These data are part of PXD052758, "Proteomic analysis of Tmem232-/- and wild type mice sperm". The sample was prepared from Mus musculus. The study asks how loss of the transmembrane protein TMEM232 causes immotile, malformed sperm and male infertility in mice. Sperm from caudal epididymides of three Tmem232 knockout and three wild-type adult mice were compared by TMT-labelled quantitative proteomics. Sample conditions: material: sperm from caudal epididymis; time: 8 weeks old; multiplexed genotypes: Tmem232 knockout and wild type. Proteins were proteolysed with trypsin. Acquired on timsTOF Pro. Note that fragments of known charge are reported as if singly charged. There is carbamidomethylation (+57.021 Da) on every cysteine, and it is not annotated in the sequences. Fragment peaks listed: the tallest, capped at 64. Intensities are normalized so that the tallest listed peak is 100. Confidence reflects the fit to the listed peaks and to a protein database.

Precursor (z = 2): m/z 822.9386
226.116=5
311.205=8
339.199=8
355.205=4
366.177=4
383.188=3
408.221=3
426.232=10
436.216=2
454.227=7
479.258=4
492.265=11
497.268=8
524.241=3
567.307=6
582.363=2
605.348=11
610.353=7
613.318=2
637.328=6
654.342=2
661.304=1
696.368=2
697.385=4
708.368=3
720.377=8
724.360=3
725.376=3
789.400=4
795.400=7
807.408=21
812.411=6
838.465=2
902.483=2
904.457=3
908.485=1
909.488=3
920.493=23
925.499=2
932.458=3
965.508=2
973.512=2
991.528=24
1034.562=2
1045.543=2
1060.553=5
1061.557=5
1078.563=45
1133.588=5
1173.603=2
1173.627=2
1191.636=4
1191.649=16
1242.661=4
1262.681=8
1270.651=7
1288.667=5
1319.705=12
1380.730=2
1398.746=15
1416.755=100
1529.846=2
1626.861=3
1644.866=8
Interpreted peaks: 355.205 (y3 +AHK); 492.265 (y4 +H); 605.348 (y5 +L); 720.377 (y6 +D); 807.408 (y7 +S); 920.493 (y8 +L); 991.528 (y9 +A); 1078.563 (y10 +S); 1191.649 (y11 +L); 1262.681 (y12 +A); 1319.705 (y13 +G); 1416.755 (y14 +P); 1529.846 (y15 +L); 383.188 (b4); 454.227 (b5 +A); 567.307 (b6 +L); 654.342 (b7 +S); 725.376 (b8 +A); 838.465 (b9 +L); 925.499 (b10 +S); 789.400 (y7-H2O); 902.483 (y8-H2O); 973.512 (y9-H2O); 1060.553 (y10-H2O); 1173.627 (y11-H2O); 1398.746 (y14-H2O); 436.216 (b5-H2O); 426.232 (a5); 697.385 (a8); 1644.866 (precursor); 226.116 (PGA internal); 339.199 (LPGA internal); 366.177 (DLH internal); 497.268 (PGALSA internal); 1061.557 (y10-H2O 13C)
Best match: DLPGALSALSDLHAHK, 99%
PTMs: none
Elemental formula: C72H117N21O23
Error: -0.3 ppm
Share of listed intensity explained: 79%
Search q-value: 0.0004
Observed mass: 1643.863 Da